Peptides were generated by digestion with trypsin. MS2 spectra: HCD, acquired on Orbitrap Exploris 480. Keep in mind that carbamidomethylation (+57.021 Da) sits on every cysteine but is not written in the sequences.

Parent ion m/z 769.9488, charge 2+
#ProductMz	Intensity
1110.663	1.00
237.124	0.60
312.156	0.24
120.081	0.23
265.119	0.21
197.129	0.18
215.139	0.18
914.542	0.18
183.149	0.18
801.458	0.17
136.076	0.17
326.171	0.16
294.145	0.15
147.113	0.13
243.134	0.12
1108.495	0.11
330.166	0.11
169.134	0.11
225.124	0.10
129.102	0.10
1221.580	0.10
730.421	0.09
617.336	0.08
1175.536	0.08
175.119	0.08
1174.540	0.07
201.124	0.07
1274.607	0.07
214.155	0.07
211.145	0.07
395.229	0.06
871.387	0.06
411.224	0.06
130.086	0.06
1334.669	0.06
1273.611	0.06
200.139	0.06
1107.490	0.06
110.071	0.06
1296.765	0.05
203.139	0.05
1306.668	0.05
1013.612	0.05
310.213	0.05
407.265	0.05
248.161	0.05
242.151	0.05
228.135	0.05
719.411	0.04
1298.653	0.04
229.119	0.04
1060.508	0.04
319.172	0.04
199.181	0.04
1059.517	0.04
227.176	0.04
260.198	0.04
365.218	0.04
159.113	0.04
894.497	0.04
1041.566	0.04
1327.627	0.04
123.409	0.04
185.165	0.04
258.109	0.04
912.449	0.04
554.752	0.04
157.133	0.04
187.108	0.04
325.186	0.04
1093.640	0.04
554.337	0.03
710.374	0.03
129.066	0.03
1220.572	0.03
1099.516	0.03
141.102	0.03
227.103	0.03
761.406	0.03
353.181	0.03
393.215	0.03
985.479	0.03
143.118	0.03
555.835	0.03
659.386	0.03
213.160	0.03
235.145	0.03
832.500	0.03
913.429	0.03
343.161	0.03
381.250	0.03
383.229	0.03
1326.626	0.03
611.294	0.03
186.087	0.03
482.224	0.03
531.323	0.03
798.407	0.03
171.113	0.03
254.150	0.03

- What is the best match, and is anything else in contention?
  ELSVPVIALSQLNR, probability 99%

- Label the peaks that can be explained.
  y1+ at 175.119, a2+ at 215.139, b2-H2O+ at 225.124, b2+ at 243.134, int PVI at 310.213, b3-H2O+ at 312.156, b3+ at 330.166, int PVIA at 381.250, int SVPV at 383.229, b4-H2O+ at 411.224, y10++ at 555.835, y5+ at 617.336, y6+ at 730.421, y7+ at 801.458, y8+ at 914.542, y9+ at 1013.612, y10-NH3+ at 1093.640, y10+ at 1110.663, y12+ at 1296.765
Likely also present: QLGAEFALSEVFTK, charge 2, m/z 770.41; its peaks: y1+ at 147.113, b2+ at 242.151, y2+ at 248.161, y3+ at 395.229, y6+ at 710.374, y8+ at 894.497, y9+ at 1041.566